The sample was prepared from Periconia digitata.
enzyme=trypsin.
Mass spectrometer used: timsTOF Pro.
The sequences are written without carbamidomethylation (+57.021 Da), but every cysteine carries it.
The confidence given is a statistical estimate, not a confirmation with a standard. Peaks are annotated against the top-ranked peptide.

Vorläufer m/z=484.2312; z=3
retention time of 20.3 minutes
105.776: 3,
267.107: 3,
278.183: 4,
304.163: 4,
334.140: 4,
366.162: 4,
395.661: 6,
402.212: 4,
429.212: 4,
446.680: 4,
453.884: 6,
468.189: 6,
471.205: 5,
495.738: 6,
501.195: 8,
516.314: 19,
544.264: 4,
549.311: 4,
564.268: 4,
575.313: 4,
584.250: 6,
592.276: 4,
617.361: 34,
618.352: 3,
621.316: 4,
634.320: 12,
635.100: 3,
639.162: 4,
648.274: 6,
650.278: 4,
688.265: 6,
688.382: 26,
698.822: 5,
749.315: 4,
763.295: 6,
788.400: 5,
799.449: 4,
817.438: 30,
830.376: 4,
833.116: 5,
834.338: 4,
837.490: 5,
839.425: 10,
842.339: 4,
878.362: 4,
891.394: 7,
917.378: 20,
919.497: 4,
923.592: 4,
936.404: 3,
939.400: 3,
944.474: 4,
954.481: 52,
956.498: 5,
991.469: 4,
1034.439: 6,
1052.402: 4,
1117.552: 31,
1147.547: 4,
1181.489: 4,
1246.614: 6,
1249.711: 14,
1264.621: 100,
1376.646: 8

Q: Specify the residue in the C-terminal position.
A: R, arginine.

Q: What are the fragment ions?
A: internal-HE (267.11) | y2+ (304.16) | b3+ (334.14) | b8++ (468.19) | y4+ (516.31) | y5+ (617.36) | b6+ (763.30) | y7+ (817.44) | b7+ (834.34) | b8-H2O+ (917.38) | b9+ (1034.44) | y9+ (1117.55) | b10+ (1147.55) | y10-H2O+ (1246.61) | y10+ (1264.62) | y11-NH3+ (1376.65)

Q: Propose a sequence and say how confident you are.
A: GEFYHEATVLER
Probability correct: 99%
Not ruled out: n/a

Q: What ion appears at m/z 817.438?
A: m/z 817.438 is labelled y7+, which refers to the last 7 residues (EATVLER), charge 1+.